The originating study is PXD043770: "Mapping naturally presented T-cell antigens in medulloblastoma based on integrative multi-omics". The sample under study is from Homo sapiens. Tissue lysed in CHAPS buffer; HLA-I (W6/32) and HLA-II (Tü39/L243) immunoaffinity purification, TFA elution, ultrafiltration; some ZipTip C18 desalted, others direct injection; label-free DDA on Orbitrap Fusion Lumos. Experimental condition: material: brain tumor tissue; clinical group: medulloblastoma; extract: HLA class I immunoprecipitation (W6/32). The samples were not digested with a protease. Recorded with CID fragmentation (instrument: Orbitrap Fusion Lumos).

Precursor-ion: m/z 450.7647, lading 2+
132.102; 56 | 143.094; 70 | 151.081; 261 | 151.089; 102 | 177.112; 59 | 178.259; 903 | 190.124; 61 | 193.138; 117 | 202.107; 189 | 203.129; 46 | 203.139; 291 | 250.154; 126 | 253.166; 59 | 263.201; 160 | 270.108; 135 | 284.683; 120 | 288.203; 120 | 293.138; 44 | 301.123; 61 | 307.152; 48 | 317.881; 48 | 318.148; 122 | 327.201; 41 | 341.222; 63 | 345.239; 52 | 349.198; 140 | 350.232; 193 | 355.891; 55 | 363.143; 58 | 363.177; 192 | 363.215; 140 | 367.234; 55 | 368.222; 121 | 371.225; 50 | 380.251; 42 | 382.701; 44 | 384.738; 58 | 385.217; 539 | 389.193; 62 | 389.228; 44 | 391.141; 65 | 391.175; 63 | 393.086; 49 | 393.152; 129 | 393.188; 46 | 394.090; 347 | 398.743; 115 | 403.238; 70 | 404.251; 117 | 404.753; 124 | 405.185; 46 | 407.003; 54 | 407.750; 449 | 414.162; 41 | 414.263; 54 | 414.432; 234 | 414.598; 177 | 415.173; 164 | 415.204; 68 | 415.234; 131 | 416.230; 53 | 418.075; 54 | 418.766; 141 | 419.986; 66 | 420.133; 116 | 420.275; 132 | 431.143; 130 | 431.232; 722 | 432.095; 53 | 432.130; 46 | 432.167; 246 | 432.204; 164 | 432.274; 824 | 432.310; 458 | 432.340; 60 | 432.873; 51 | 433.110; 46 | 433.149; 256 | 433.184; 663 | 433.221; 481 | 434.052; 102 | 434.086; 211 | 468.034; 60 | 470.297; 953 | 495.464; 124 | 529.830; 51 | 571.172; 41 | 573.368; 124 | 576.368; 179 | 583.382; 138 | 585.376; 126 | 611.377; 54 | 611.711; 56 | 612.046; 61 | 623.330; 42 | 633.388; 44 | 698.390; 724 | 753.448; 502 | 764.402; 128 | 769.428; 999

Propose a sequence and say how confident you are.
LTCLVPAAL, probability 99%

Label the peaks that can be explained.
- y1+, 132.102
- y2+, 203.139
- b3+, 318.148
- y4+, 371.225
- a4+, 403.238
- b4+, 431.232
- y5+, 470.297
- y6+, 583.382
- b7+, 698.390
- b8+, 769.428

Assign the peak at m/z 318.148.
The ion at m/z 318.148 is b3+, corresponding to the first 3 residues (LTC), charge 1+.

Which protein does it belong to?
N-acetylaspartate synthetase (NAT8L, Q8N9F0), residues 137 to 145.

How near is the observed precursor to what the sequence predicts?
m/z calculated: 450.7648. Resulting error: -0.2 ppm.

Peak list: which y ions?
y1, y2, y4, y5 and y6.